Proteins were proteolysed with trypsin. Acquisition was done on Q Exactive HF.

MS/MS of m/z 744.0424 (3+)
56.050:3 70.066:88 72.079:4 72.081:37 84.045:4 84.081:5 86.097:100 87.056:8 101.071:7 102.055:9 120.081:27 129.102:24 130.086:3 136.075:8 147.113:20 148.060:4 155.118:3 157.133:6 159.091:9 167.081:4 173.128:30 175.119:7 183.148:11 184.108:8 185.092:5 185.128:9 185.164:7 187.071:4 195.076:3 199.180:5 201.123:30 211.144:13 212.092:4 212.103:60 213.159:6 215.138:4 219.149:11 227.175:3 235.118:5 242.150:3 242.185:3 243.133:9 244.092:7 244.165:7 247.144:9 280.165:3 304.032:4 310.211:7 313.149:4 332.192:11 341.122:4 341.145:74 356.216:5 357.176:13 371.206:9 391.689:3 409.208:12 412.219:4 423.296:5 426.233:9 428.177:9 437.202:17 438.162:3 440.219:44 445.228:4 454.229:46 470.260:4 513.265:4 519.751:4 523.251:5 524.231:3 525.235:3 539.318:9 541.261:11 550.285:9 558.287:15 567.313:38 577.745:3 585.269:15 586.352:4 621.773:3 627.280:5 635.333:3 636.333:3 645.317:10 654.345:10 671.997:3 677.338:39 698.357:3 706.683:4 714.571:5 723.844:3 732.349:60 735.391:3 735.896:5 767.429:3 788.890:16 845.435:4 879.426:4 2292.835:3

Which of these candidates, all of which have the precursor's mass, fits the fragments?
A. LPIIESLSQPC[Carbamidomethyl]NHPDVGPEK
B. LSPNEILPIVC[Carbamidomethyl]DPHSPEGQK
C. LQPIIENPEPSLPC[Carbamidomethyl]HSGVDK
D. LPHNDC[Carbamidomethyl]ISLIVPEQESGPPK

Option: B; peptide: LSPNEILPIVC[Carbamidomethyl]DPHSPEGQK. b and y ions matched in the spectrum: 2 for A, 17 for B, 2 for C and 3 for D.

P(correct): 99%
Labelled peaks:
m/z 70.066: immonium P
m/z 72.081: immonium V
m/z 84.045: immonium E-H2O
m/z 84.081: immonium K-NH3
m/z 86.097: immonium L/I
m/z 87.056: immonium N
m/z 101.071: immonium Q
m/z 102.055: immonium E
m/z 129.102: y1-H2O
m/z 130.086: y1-NH3
m/z 147.113: y1
m/z 167.081: int. SP-H2O
m/z 173.128: a2
m/z 183.148: int. LP-CO
m/z 184.108: int. PN-CO
m/z 185.092: int. SP
m/z 185.164: int. IV-CO
m/z 187.071: int. EG
m/z 199.180: int. IL-CO
m/z 201.123: b2
m/z 211.144: int. LP
m/z 212.103: int. PN
m/z 213.159: int. IV
m/z 215.138: int. EI-CO
m/z 227.175: int. IL
m/z 235.118: int. PH
m/z 243.133: int. EI
m/z 244.092: int. NE
m/z 280.165: b3-H2O
m/z 310.211: int. PIV
m/z 332.192: y3
m/z 341.145: int. PNE
m/z 356.216: int. EIL
m/z 357.176: int. NEI
m/z 391.689: y7++
m/z 412.219: b4
m/z 423.296: int. LPIV
m/z 428.177: int. SPNE
m/z 440.219: y8++
m/z 454.229: int. PNEI
m/z 470.260: int. NEIL
m/z 513.265: a5
m/z 523.251: b5-H2O
m/z 524.231: b5-NH3
m/z 541.261: b5
m/z 558.287: y5
m/z 567.313: int. PNEIL
m/z 577.745: y10++
m/z 585.269: int. PIVC[Carbamidomethyl]D
m/z 627.280: y11++
m/z 636.333: b6-H2O
m/z 645.317: y6
m/z 654.345: b6
m/z 677.338: y18+++
m/z 723.844: y13-NH3++
m/z 732.349: y13++
m/z 767.429: b7
m/z 788.890: y14++
m/z 845.435: y15++
m/z 879.426: y8